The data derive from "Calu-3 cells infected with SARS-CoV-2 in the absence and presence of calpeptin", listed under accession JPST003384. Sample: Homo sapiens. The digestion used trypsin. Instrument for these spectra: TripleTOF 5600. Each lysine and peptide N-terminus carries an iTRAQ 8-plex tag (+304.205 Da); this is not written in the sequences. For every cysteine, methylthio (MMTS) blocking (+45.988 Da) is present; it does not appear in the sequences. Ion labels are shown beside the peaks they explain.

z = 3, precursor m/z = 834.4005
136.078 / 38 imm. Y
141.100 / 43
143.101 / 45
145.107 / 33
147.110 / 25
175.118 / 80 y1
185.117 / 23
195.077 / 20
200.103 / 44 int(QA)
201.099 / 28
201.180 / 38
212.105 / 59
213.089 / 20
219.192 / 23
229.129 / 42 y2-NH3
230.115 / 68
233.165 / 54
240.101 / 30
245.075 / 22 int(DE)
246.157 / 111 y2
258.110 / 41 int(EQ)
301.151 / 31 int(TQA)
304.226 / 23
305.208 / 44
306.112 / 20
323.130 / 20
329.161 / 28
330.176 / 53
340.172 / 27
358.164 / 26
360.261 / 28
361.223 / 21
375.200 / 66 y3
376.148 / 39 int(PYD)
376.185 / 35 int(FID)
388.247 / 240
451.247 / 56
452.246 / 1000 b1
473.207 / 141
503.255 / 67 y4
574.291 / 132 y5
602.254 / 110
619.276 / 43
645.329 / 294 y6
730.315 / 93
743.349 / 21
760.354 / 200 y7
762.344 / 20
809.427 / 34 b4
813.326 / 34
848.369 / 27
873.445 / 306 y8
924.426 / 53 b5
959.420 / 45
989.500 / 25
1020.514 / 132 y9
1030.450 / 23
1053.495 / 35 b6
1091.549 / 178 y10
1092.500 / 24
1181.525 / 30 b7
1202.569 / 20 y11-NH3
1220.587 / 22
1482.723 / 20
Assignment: M[+15.9949]PPYDEQTQAFIDAAQEAR - 0.99
Molecular formula: C101[13C]7H165N28[15N]O37S
Monoisotopic mass: 2500.1847 Da
Cleavages seen: 15 of 18
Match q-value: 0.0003
From protein: Glucosidase 2 subunit beta (PRKCSH, P14314)
Protein positions: 356-374
Residues the ladder does not order: P2-Y4, T8-Q9